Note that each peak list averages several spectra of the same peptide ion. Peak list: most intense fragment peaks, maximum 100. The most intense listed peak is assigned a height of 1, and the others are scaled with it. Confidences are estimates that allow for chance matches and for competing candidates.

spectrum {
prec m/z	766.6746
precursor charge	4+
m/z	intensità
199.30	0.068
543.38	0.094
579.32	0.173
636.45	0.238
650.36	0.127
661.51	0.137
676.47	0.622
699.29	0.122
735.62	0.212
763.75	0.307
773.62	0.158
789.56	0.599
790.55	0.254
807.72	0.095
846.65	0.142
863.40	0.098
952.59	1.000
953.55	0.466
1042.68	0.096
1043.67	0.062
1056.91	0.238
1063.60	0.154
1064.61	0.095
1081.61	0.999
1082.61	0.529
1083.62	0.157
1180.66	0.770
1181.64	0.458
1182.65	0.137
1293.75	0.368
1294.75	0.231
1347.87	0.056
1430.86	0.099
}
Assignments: y4-H2O 543.38, b6 636.45, y5 676.47, b14^2 735.62, b7 773.62, y6 789.56, y6 isotope 790.55, y7 952.59, y7 isotope 953.55, b20^2 1056.91, y8-H2O 1063.60, y8 1081.61, y8 isotope 1082.61, y9 1180.66, y9 isotope 1181.64, y10 1293.75, y10 isotope 1294.75
Candidate sequences: {"KVPVLVHDGKPVAESTIIVEYIDEVWK": "high"}
Chemical formula: C143H227N33O41 | Monoisotopic mass: 3062.6692 Da | Bond coverage: 9 of 26 | Taxon: Zea mays

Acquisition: Species: Zea mays. The technique used to fragment the peptides was HCD. Fragments were measured at unit resolution, so match them within 0.5 m/z.